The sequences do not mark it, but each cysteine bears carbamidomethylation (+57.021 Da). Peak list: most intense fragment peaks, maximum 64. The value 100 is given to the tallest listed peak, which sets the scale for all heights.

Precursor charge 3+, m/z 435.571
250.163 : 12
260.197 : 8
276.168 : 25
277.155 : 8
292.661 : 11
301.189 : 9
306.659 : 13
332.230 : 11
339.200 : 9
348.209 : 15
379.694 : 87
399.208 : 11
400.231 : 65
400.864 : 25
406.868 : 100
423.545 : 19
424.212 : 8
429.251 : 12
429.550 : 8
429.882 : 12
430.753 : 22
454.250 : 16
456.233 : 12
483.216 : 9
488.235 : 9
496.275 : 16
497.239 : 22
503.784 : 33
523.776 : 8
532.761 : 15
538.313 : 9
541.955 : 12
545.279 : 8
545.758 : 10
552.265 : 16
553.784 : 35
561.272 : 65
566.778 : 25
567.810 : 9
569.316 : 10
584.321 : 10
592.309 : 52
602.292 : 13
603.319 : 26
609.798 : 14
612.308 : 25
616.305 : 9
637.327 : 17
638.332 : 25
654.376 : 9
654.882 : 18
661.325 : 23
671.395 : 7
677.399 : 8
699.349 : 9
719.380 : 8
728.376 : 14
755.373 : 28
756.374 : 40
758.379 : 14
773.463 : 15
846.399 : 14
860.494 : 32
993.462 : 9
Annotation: y7 773.463, y8 860.494, y8 2+ 430.753, y9 2+ 496.275, y10 2+ 553.784, y11 2+ 603.319
Proposed sequence: VVDMSGNTVVKR
Probability: 90%
Modified residues: none
Formula: C54H97N17O18S
Monoisotopic mass: 1303.6918 Da
Share of listed intensity explained: 12%
Backbone bonds with an ion: 5 of 11

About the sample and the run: This sample is of Myxococcus xanthus DK 1622 origin. The study asks how the phosphorylated single-domain response regulator EpsW activates exopolysaccharide biosynthesis in Myxococcus xanthus. It compares whole-cell proteomes of an epsW deletion mutant and wild type, and uses MiniTurbo proximity labelling (mTurbo-EpsW versus an sfGFP-mTurbo control) in wild type, difE and difD difG mutant backgrounds to find EpsW interaction partners. Experimental condition: strain: DK1622 background; material: cells. The digest was prepared with trypsin. Run on Orbitrap Exploris 480, fragmented with HCD.